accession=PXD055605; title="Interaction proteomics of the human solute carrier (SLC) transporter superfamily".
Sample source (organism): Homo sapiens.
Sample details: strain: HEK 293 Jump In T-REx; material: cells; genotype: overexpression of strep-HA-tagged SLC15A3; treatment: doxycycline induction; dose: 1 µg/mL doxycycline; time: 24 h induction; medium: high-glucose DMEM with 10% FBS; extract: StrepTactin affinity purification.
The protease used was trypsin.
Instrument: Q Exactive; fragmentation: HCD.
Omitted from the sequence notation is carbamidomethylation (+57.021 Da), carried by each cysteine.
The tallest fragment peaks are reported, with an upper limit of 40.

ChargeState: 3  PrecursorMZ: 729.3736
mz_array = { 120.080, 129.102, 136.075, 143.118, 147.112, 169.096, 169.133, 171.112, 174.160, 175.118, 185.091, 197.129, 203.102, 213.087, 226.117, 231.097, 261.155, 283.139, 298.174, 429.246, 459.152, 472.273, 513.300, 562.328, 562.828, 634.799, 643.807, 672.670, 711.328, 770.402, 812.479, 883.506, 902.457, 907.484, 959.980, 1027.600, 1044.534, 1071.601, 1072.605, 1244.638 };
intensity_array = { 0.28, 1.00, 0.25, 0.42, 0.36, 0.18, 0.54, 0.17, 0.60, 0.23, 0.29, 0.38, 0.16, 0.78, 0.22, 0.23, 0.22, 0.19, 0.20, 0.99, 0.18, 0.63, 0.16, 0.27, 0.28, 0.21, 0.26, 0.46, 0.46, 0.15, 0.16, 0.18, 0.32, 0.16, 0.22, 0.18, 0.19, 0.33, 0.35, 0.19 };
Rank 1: GLPDMDSSILIHHNGGIPANK, 90%
Mass error: +1.8 ppm | Explained intensity: 39% | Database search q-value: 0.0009 | Protein: Macoilin (MACO1, Q8N5G2) | Residues: 221-241 | Measured neutral mass: 2185.099 Da | Residues the ladder does not order: G1-L2, M5-I11, N14-I17, P18-A19
Assigned peaks: 147.112 is y1, 261.155 is y2, 429.246 is y4, 770.402 is y8, 907.484 is y9, 1044.534 is y10, 902.457 is y17++, 959.980 is y18++, 672.670 is y19+++, 171.112 is b2, 129.102 is y1-H2O, 143.118 is a2, 283.139 is internal PAN, 459.152 is internal PDMD